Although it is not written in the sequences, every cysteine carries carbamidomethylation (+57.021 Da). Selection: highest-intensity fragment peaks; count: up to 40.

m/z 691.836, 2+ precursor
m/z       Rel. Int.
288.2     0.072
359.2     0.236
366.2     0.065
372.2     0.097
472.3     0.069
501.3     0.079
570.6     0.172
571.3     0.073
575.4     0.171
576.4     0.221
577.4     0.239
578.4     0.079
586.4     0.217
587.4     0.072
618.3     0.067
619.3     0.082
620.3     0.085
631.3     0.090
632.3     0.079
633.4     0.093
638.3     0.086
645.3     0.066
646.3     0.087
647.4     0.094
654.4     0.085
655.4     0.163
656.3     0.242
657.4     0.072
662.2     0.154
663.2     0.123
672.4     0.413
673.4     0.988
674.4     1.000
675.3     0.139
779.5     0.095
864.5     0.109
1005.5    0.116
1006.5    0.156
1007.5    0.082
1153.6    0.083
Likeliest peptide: EIM[Oxidation]EN[Deamidated]YNIALR (tentative, 55%) / EIM[Oxidation]ENYN[Deamidated]IALR (tentative, 40%)
The fragments leave the site open.
Marked peaks under the best match: y2 288.2 | y3 359.2 | y4 472.3 | y5 586.4 | y7 864.5 | y10-H2O^2+ 618.3 | b3-H2O 372.2 | b4-H2O 501.3 | b6-H2O 779.5 | b8-H2O 1006.5 | y5 13C 587.4

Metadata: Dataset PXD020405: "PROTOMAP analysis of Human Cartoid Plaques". Organism: Homo sapiens. The sample: material: carotid atherosclerotic plaque tissue; clinical group: carotid atherosclerosis; method: SDS-PAGE in-gel tryptic digest, label-free LC-MS/MS; fraction: gel band 14. Proteins were subjected to digestion with trypsin. Fragmentation was carried out by CID. Low-resolution MS/MS; allow 0.5 m/z on fragment masses.